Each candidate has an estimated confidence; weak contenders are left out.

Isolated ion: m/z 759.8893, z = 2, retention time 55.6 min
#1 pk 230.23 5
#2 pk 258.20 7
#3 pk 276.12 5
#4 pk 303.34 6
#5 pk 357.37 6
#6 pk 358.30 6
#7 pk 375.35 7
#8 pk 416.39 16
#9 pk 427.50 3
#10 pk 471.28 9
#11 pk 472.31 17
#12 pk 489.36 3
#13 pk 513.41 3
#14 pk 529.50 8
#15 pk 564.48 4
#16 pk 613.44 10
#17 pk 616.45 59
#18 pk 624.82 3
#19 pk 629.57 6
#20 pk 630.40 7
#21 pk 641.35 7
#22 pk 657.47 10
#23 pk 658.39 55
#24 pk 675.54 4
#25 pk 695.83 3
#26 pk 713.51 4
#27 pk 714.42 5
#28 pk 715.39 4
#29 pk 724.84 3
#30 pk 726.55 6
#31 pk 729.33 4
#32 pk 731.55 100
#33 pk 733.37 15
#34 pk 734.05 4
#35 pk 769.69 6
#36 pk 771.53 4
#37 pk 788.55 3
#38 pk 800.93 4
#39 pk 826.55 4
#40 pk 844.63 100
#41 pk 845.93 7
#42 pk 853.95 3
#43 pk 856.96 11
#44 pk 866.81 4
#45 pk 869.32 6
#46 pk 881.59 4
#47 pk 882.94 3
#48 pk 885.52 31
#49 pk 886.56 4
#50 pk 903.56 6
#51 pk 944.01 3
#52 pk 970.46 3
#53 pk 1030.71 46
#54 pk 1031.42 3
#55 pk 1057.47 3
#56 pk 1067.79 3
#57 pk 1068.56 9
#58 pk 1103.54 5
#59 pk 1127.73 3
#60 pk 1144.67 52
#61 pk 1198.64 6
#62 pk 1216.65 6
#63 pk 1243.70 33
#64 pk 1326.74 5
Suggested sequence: QFVNWIDSIIQR - confident, 99%
Molecular formula: C70H107N19O19 | Theoretical neutral mass: 1517.7991 Da | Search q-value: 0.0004 | Protein: Neutrophil elastase (ELANE, P08246) | Order not fixed by the main ion series: Q1-F2, Q11-R12
Ions assigned: 303.34 y2, 416.39 y3, 529.50 y4, 616.45 y5, 731.55 y6, 844.63 y7, 1030.71 y8, 1144.67 y9, 1243.70 y10, 276.12 b2, 375.35 b3, 489.36 b4, 675.54 b5, 788.55 b6, 903.56 b7, 1103.54 b9, 1216.65 b10, 713.51 y6-H2O, 714.42 y6-NH3, 826.55 y7-H2O, 1127.73 y9-NH3, 613.44 y10-H2O++, 258.20 b2-H2O, 358.30 b3-NH3, 471.28 b4-H2O, 472.31 b4-NH3, 657.47 b5-H2O, 658.39 b5-NH3, 771.53 b6-NH3, 885.52 b7-H2O, 1326.74 b11-H2O

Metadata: The sample derives from Homo sapiens. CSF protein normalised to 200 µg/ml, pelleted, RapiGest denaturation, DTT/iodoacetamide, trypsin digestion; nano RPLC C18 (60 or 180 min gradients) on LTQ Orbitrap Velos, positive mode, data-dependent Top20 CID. Recorded for this sample: material: cerebrospinal fluid; clinical group: pneumococcal meningitis; time: hospital admission, before antibiotics. The enzyme used for digestion was trypsin. The fragmentation method was CID. The fragment scans are low resolution (about ±0.5 m/z).